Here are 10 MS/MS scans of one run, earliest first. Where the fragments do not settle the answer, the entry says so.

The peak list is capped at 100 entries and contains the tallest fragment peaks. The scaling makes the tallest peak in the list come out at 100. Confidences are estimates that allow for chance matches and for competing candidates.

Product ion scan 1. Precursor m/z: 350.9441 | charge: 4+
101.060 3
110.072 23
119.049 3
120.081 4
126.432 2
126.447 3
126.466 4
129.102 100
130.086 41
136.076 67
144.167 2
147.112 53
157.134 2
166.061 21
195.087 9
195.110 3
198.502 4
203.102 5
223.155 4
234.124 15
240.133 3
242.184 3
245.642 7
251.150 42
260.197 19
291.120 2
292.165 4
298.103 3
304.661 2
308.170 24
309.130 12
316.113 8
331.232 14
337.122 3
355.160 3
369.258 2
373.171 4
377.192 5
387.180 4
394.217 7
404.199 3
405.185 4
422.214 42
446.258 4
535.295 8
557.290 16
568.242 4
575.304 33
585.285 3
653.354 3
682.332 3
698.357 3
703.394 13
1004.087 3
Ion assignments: none
Potential peptides: unassigned

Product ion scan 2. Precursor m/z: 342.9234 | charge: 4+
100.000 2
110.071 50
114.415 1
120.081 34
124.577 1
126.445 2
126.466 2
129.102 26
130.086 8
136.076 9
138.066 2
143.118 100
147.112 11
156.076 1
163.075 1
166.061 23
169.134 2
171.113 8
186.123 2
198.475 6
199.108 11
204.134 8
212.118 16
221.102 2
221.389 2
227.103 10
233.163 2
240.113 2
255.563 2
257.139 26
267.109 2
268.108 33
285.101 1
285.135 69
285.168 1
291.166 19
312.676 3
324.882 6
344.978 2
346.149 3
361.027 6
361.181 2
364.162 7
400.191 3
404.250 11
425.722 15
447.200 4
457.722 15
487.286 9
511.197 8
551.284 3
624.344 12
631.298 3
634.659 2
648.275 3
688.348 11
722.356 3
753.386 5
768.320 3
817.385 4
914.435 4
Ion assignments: none
Potential peptides: unidentified

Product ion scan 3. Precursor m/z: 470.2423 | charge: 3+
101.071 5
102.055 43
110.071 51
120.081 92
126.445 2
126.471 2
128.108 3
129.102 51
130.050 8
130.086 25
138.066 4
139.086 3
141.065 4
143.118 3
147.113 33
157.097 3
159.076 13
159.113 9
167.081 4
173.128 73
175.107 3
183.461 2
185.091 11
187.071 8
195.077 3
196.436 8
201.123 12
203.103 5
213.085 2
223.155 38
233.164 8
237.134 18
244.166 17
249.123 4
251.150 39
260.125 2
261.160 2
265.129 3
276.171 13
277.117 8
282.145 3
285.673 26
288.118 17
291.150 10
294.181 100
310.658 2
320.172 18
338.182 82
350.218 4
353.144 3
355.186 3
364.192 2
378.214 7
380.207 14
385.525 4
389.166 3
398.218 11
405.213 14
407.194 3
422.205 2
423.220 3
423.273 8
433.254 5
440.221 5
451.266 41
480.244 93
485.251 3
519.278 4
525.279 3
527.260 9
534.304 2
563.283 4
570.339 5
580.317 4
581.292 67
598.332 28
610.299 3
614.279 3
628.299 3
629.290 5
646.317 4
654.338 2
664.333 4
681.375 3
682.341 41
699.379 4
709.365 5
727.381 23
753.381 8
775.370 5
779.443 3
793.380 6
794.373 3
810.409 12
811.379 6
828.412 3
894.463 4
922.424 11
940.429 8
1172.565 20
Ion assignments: none
Potential peptides: unassigned

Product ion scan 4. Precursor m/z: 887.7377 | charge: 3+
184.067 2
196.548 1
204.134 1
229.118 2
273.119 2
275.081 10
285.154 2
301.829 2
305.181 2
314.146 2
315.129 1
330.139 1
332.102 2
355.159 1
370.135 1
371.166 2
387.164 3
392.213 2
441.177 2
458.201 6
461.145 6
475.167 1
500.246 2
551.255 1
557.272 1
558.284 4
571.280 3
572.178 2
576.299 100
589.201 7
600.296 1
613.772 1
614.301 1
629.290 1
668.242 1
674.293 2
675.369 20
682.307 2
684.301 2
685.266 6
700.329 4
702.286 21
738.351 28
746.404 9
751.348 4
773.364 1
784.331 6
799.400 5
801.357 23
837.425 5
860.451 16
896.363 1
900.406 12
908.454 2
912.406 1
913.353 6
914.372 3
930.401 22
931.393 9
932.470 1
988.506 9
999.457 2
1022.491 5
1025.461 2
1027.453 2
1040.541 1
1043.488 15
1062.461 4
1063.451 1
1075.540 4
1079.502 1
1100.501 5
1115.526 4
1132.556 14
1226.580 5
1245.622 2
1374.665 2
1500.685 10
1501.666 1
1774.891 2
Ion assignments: none
Potential peptides: no confident match

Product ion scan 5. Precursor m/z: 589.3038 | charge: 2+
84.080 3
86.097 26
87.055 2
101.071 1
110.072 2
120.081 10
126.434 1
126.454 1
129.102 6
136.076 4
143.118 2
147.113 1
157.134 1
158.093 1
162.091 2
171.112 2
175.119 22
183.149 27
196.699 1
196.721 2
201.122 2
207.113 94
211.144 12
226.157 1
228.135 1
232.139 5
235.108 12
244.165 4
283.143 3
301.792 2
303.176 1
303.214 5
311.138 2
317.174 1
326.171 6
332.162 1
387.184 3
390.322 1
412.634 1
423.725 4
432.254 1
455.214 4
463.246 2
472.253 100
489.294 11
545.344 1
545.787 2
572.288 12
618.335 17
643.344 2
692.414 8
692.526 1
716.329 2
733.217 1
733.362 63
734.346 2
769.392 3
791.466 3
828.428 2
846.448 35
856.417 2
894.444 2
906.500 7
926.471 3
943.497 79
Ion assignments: none
Potential peptides: no reliable match

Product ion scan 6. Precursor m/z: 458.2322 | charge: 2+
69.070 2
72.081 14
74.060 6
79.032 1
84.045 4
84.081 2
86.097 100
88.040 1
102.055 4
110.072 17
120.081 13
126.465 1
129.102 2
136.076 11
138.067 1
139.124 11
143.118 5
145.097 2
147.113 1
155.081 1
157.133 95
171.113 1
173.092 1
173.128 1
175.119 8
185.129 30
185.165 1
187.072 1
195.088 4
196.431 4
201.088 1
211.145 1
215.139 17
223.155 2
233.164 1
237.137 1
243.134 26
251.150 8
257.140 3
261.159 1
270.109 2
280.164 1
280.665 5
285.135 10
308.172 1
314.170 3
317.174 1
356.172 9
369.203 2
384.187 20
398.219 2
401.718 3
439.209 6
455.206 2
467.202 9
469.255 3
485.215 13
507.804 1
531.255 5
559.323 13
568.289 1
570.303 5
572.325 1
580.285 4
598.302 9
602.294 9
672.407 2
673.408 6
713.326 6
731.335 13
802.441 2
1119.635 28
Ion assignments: none
Potential peptides: none found

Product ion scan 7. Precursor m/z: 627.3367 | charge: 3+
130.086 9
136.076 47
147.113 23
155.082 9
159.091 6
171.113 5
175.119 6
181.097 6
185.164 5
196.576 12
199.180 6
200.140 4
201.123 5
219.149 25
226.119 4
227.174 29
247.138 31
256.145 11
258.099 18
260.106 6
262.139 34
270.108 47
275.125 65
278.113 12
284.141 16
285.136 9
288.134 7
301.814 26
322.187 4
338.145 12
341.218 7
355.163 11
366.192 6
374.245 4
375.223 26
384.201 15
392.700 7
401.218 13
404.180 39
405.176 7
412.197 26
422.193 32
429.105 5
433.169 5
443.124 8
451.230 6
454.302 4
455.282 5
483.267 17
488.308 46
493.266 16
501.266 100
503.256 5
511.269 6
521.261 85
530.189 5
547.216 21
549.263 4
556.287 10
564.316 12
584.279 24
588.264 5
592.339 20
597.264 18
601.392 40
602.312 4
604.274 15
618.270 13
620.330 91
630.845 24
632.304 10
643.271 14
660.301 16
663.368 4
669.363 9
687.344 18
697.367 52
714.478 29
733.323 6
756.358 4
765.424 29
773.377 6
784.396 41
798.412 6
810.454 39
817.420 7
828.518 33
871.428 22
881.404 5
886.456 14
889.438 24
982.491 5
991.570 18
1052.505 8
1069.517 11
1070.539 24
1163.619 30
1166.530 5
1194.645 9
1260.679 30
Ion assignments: none
Potential peptides: unknown
Some peaks fit a peptide that may have been co-isolated: FVEAHLIPTSPWPAGEK (3+, m/z 627.00): y1 147.113, y5 501.266, b5 584.279, y6 687.344, b6 697.367, y7 784.396, b7 810.454, y8 871.428

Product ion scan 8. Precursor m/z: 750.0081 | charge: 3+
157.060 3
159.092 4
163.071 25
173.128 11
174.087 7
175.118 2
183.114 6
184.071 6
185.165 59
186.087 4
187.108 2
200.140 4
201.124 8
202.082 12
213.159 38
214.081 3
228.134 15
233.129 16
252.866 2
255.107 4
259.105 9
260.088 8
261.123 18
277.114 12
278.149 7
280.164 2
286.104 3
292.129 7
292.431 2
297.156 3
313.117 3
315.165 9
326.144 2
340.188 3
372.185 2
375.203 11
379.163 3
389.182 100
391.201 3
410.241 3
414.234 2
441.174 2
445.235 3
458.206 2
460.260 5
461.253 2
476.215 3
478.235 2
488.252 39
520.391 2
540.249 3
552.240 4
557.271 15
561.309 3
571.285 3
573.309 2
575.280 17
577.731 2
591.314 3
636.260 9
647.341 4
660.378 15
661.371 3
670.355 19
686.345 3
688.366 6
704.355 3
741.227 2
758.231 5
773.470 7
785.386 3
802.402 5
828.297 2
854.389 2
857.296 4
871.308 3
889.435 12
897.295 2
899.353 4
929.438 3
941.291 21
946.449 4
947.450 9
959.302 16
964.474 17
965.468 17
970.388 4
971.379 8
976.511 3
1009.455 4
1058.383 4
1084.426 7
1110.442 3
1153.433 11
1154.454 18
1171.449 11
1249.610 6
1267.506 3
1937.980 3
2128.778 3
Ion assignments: none
Potential peptides: no peptide assigned

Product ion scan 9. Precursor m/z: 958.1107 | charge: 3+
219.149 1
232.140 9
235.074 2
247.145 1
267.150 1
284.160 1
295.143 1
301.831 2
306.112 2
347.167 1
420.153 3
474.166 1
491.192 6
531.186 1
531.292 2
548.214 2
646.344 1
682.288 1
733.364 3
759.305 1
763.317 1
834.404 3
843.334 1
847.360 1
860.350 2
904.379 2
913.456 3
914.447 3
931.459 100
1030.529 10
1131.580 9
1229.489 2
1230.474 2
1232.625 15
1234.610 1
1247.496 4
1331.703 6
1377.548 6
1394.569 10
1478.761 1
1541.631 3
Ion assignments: none
Potential peptides: no reliable match

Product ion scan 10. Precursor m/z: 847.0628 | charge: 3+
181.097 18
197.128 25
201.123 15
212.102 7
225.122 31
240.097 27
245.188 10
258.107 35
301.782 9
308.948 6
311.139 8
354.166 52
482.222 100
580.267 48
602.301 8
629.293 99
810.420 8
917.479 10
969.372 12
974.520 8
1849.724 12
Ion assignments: none
Potential peptides: unknown

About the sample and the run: The analysed material came from Sordaria macrospora. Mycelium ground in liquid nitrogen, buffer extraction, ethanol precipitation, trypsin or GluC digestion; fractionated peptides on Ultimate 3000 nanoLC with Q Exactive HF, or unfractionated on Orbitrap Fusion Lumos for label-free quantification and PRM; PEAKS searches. Recorded for this sample: strain: R19027 (wild type); genotype: wild type; genome: PRJNA391581; material: mycelium; time: 7 days; medium: BMM liquid medium; method: trypsin digestion, pH 8. The proteins underwent trypsin digestion.